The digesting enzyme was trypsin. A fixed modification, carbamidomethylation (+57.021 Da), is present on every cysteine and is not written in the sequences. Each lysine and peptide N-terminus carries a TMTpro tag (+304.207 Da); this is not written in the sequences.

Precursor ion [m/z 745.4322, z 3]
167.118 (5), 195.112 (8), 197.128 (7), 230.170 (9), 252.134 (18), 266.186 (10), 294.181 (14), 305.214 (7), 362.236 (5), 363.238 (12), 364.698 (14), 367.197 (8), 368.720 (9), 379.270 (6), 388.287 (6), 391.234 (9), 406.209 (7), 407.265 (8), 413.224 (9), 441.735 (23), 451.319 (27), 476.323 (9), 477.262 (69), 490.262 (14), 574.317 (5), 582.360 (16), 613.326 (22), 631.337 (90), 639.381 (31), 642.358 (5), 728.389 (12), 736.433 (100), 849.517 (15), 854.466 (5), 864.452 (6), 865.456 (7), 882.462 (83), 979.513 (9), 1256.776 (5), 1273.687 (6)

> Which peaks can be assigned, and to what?
internal PP-CO: 167.118
internal PP: 195.112
internal PV: 197.128
internal PGP: 252.134
internal PPV: 294.181
cleaved tag: 305.214
b1: 362.236
y4(2+): 368.720
internal PPPV: 391.234
internal PGPPG: 406.209
internal PPVI: 407.265
y1: 451.319
b2: 477.262
b3: 574.317
y2: 582.360
b4-H2O: 613.326
b4: 631.337
y3: 639.381
b5: 728.389
y4: 736.433
y5: 849.517
a7: 854.466
b7-H2O: 864.452
b7: 882.462
b8: 979.513

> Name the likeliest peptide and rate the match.
GDPGPPGPPPVILPGMK, 0.99